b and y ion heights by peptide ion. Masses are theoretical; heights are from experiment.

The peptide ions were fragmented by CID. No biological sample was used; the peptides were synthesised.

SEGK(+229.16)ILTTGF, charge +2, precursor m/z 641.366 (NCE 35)
(223.108 7)(y2) (324.155 23)(y3) (372.726 2)(b5 2+)
(425.203 31)(y4) (429.268 7)(b6 2+) (479.792 16)(b7 2+)
(530.316 39)(b8 2+) (533.329 17)(y8 2+) (538.287 20)(y5)
(558.827 87)(b9 2+) (597.850 7)(y9 2+) (631.361 36)(b4)
(651.371 5)(y6) (744.445 36)(b5) (857.529 100)(b6)
(958.577 68)(b7) (1059.625 3)(b8) (1065.651 5)(y8)

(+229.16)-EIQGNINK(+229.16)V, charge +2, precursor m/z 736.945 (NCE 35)
(359.213 44)(b1) (472.297 32)(b2) (475.344 12)(y2)
(557.843 1)(y8 2+) (589.387 33)(y3) (600.355 37)(b3)
(657.377 10)(b4) (678.406 100)(b8 2+) (702.471 14)(y4)
(771.420 22)(b5) (816.514 12)(y5) (873.536 52)(y6)
(884.504 22)(b6) (998.547 14)(b7) (1001.594 41)(y7)
(1114.678 38)(y8)

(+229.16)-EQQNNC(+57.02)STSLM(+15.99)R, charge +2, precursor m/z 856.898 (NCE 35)
(322.154 6)(y2) (359.213 100)(b1) (435.238 11)(y3)
(487.271 69)(b2) (522.270 11)(y4) (549.737 3)(y9 2+)
(615.330 78)(b3) (623.318 25)(y5) (710.350 28)(y6)
(729.373 58)(b4) (843.416 50)(b5) (870.381 11)(y7)
(984.424 31)(y8) (1003.446 64)(b6) (1090.479 47)(b7)
(1098.467 39)(y9) (1191.526 61)(b8) (1226.525 28)(y10)
(1278.558 28)(b9) (1354.584 53)(y11) (1391.642 75)(b10)
(1538.678 39)(b11)